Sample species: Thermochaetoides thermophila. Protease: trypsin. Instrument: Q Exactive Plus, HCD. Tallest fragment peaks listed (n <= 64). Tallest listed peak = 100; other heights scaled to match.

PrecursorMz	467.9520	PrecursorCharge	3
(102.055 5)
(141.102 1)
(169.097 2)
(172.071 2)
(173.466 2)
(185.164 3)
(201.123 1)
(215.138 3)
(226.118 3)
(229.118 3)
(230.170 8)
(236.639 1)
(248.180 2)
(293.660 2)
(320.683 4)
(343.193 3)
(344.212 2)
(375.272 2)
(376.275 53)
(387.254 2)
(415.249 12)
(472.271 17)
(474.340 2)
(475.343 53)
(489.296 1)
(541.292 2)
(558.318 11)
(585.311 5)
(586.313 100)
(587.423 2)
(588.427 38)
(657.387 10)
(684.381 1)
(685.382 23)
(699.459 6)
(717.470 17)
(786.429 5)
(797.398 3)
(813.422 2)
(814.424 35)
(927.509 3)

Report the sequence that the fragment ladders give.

The precursor at m/z 467.9520, charge 3+, has a neutral mass of 1400.834 Da.

y ladder, read from the C-terminal end, beginning with water plus a proton (19.018):
y1 376.275: +357.257 = K(+229.16)
y2 475.343: +99.068 = V
y3 588.427: +113.084 = L/I
y4 717.470: +129.043 = E
Taking the last y ion from MH+ leaves 684.37 = a stretch that the mass alone does not identify

Take a proton (1.007) as the start and read the b series from the N-terminus:
b(n) 344.212: +343.205 = possibly N, or G + G, after taking off the terminal +229.16
b(n) 415.249: +71.037 = A
b(n) 472.271: +57.022 = G
b(n) 586.313: +114.042 = N
b(n) 685.382: +99.069 = V
b(n) 814.424: +129.042 = E
b(n) 927.509: +113.085 = L/I
Step from the final b ion to the whole peptide (MH+ - H2O): 456.32 = a gap that fits K(+229.16) + V (order open)

Reading, N- to C-terminus: {343.205}AGNVELVK[TMT6plex] (unresolved stretches are given as masses). L = Leu or Ile.

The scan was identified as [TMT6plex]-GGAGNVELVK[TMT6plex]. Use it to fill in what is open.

343.205: [TMT6plex]-GG, 343.206 by calculation
Calculated mass 1400.839 Da; observed 1400.834 Da.

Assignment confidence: firm
Explained peaks:
y1 376.275
y2 475.343
y3 588.427
y4 717.470
b2 344.212
b3 415.249
b4 472.271
b5 586.313
b6 685.382
b7 814.424
b8 927.509
y4-H2O 699.459
b7-NH3 797.398
a3 387.254
a5 558.318
a6 657.387
a7 786.429
int GN 172.071
int VE-CO 201.123
int VE 229.118
Imm-E 102.055
tag ion 230.170